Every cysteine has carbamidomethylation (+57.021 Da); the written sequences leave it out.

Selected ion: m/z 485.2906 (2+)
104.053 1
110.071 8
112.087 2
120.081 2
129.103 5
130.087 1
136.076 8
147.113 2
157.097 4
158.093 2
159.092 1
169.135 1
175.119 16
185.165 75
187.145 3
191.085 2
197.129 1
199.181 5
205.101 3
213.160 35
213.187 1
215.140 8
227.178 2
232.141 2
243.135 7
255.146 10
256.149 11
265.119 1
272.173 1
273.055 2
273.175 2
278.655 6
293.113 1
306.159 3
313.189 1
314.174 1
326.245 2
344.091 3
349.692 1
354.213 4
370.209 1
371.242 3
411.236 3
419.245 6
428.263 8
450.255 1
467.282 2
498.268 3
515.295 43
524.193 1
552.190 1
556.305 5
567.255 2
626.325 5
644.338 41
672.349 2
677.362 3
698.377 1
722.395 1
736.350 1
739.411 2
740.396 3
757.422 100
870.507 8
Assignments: R-NH3 immonium = 112.087 | y1-NH3 = 158.093 | int. PV-CO = 169.135 | y1 = 175.119 | a2 = 185.165 | int. PV = 197.129 | int. IL-CO = 199.181 | b2 = 213.160 | int. LE-CO = 215.140 | int. IL = 227.178 | int. LE = 243.135 | b3 = 326.245 | y3-NH3 = 354.213 | y7-H2O++ = 370.209 | y3 = 371.242 | y4-NH3 = 411.236 | y4 = 428.263 | y5-NH3 = 498.268 | y5 = 515.295 | y6-H2O = 626.325 | y6 = 644.338 | y7-H2O = 739.411 | y7-NH3 = 740.396 | y7 = 757.422 | y8 = 870.507
Likeliest peptide: VILESGPVR (prob. 0.99)
Formula: C43H76N12O13
Error: +1.2 ppm
Matched intensity: 77%
Neutral mass: 968.567 Da
Residues whose order the peaks leave open: P7-V8

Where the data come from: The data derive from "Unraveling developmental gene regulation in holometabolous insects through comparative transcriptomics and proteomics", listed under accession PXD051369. Sample species: Bombyx mori. Recorded for this sample: material: whole animal; time: pupa, day 3 post-pupation; stage: pupa. Protein digestion was performed with trypsin. Spectra were acquired by HCD fragmentation; the instrument was Orbitrap Exploris 480.